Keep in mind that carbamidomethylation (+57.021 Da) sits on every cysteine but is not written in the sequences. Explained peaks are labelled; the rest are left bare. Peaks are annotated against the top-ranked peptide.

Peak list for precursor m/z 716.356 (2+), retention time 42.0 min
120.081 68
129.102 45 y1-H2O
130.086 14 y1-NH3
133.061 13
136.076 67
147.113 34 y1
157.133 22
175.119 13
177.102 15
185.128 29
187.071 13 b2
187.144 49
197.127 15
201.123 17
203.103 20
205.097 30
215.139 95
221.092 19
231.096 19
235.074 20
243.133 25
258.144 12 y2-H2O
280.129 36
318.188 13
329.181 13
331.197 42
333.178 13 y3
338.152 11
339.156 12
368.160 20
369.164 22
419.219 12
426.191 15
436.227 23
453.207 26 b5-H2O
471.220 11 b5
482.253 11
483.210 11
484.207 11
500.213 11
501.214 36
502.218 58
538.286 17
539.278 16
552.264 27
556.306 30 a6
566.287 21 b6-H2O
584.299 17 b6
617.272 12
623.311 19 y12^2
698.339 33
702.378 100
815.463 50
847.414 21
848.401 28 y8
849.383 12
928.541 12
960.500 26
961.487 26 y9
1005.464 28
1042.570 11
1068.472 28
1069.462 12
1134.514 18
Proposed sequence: EGANVLATDIN[Deamidated]GEK - 40% or EGANVLATDINGEK with an M+1 precursor - 5%
Either deamidation, or the instrument picked a heavier isotope.

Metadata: The proteins had been digested by trypsin. Peptides were fragmented with HCD.